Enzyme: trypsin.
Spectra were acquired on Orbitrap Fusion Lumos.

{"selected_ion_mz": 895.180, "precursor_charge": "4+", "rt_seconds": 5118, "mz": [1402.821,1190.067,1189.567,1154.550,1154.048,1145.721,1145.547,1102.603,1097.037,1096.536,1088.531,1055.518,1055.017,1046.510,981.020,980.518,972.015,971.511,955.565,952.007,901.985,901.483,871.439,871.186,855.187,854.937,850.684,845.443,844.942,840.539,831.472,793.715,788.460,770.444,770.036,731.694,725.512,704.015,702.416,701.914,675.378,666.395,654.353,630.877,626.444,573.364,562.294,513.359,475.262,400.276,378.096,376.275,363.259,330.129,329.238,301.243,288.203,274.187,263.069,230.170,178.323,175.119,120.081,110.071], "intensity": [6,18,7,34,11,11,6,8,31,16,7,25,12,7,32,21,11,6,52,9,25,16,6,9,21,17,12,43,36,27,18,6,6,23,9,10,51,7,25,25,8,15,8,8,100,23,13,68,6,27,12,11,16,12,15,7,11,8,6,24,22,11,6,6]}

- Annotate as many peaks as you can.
  175.12,y_1+
475.26,y_5+
562.29,y_6+
675.38,y_7+
788.46,y_8+
1145.72,y_9+
573.36,y_9++
630.88,y_10++
666.40,y_11++
1402.82,y_12+
701.91,y_12++
770.44,y_13++
844.94,y_14++
901.48,y_15++
952.01,y_16++
980.52,y_17++
1055.02,y_18++
329.24,b_1+
400.28,b_2+
513.36,b_3+
626.44,b_4+
725.51,b_5+
840.54,b_6+
955.57,b_7+
1102.60,b_8+
971.51,y_17-H2O++
1046.51,y_18-NH3++
1096.54,y_19-H3PO4++
1154.05,y_20-H3PO4++
1189.57,y_21-H3PO4++
301.24,a_1+
263.07,internal-DM[+15.9949]
330.13,internal-VDD
378.10,internal-DDM[+15.9949]
110.07,immonium H
230.17,tag ion
702.42,y_12++ iso1
845.44,y_14++ iso1
901.99,y_15++ iso1
972.02,y_17-H2O++ iso1
981.02,y_17++ iso1
1055.52,y_18++ iso1
1097.04,y_19-H3PO4++ iso1
1190.07,y_21-H3PO4++ iso1

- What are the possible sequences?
  [+229.1629]-VAILVDDM[+15.9949]ADT[+79.9663]C[+45.9877]GTIC[+45.9877]HAADK[+229.1629]LLSAGATR
Estimated confidence: very strong, 98%

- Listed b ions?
  b1, b2, b3, b4, b5, b6, b7 and b8.

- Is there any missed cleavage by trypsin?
  Missed cleavage count: 1; located after K21.

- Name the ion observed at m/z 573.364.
  m/z 573.364 represents y_9++, namely the last 9 residues (KLLSAGATR), charge 2+.

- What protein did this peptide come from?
  Ribose-phosphate pyrophosphokinase 1 (Prps1, Q9D7G0), residues 215 to 243; the same sequence is also encoded elsewhere (other genes: 1).